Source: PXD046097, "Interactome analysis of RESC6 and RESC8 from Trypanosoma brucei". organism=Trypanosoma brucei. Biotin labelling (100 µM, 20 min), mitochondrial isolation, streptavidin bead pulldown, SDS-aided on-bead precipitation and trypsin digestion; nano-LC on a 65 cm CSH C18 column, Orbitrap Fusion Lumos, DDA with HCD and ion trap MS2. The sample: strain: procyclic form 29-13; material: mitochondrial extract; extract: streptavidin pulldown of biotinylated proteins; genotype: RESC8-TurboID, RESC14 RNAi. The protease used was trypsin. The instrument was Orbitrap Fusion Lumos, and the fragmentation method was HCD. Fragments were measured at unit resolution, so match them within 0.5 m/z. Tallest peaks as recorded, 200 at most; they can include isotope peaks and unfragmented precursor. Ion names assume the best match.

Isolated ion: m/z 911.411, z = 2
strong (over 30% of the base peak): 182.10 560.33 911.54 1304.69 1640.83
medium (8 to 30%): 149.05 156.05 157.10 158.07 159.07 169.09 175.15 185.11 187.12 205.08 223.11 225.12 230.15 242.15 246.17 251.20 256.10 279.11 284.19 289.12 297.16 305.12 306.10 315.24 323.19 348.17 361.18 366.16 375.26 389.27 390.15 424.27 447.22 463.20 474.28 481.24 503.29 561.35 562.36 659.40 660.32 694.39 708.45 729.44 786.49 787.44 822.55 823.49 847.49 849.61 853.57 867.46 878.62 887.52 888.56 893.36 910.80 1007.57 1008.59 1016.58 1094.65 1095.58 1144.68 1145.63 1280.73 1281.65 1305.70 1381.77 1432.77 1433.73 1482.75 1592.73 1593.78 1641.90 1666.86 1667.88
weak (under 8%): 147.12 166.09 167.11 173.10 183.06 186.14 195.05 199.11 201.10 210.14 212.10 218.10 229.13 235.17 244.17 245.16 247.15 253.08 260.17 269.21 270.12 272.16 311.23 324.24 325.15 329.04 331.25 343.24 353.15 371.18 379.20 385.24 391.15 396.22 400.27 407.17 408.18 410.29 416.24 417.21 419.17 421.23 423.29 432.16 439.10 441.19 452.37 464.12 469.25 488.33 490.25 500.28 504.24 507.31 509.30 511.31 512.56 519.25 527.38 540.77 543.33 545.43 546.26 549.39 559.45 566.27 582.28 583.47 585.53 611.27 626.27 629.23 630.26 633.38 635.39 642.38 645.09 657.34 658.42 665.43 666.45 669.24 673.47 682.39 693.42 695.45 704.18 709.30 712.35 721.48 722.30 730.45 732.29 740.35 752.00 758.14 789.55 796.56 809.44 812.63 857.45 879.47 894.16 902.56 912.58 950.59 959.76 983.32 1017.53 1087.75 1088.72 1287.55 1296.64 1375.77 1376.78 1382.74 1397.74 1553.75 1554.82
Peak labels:
175.15 y1 +R
361.18 y2 +W
474.28 y3 +L
545.43 y4 +A
729.44 y6 +PS
786.49 y7 +G
887.52 y8 +T
1016.58 y9 +E
1144.68 y11 +GA
1304.69 y12 +C(+57.02)
1375.77 y13 +A
1432.77 y14 +G
1592.73 y15 +C(+57.02)
230.15 b2 +TQ
390.15 b3 +C(+57.02)
447.22 b4 +G
343.24 y2-H2O
527.38 y4-H2O
212.10 b2-H2O
500.28 b5-H2O
490.25 a5
902.56 precursor-H2O^2
159.07 imm(W)
730.45 y6 M+1
787.44 y7 M+1
888.56 y8 M+1
1017.53 y9 M+1
1145.63 y11 M+1
1305.70 y12 M+1
1376.78 y13 M+1
1433.73 y14 M+1
1593.78 y15 M+1
Assignment: TQC(+57.02)GAC(+57.02)GAETGPSALWR (confidence 99%)
Modifications: carbamidomethylation on C3 and carbamidomethylation on C6 | Backbone bonds with an ion: 13 of 16 | Source protein: Uncharacterized protein (Tb07.27E10.570, Q57ZG1) | Protein's organism: Trypanosoma brucei | Order taken from the database: T1-Q2, G7-A8, P12-S13